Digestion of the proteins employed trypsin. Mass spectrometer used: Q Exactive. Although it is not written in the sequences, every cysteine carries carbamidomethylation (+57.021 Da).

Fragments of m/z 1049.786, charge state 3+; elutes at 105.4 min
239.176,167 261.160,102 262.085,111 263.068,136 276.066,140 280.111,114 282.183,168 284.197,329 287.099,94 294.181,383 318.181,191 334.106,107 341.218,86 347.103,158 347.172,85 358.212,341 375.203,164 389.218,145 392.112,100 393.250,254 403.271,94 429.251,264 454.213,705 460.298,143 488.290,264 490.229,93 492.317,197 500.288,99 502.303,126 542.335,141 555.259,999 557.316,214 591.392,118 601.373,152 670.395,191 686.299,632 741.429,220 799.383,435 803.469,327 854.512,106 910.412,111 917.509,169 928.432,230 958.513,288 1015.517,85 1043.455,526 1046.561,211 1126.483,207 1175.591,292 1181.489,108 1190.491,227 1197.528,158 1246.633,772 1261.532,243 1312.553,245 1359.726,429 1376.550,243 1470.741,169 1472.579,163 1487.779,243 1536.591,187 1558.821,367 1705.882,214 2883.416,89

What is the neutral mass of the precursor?
That works out to 3146.336 Da: (m/z − 1.00728) × 3.

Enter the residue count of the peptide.
Residue count: 28.

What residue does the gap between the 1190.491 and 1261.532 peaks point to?
The residue mass of alanine (A) is 71.037, which matches the gap of 71.041.

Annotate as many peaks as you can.
y2 (294.181), y3 (454.213), y4 (555.259), y5 (686.299), y6 (799.383), y7 (928.432), y8 (1043.455), y9 (1190.491), y10 (1261.532), y11 (1376.550), y12 (1536.591), b3 (284.197), b5 (488.290), b6 (601.373), b10 (958.513), b11 (1015.517), y7-H2O (910.412), y10-CH4SO (1197.528), y11-CH4SO (1312.553), y12-CH4SO (1472.579), IF internal (261.160), TC internal (262.085), M(ox)D internal (263.068), CD internal (276.066), GDN internal (287.099), IFG internal (318.181), DAM(ox) internal (334.106), CDA internal (347.103), FGLG internal (375.203), AIFG internal (389.218), M(ox)DE internal (392.112)

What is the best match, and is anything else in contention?
VAIFGLGDQGGYGDNFCDAM(ox)DELMTCFK
Confidence in the match: very high, 98%

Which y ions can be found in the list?
y2, y3, y4, y5, y6, y7, y8, y9, y10, y11 and y12.

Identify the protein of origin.
Flavodoxin-like domain-containing protein (PANT1444_LOCUS19329, A0A6T7TZC0), residues 117 to 144.

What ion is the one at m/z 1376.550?
The ion observed at m/z 1376.550 is y11. It represents the last 11 residues (DAMDELMTCFK), charge 1+.

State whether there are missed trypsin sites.
No site was missed.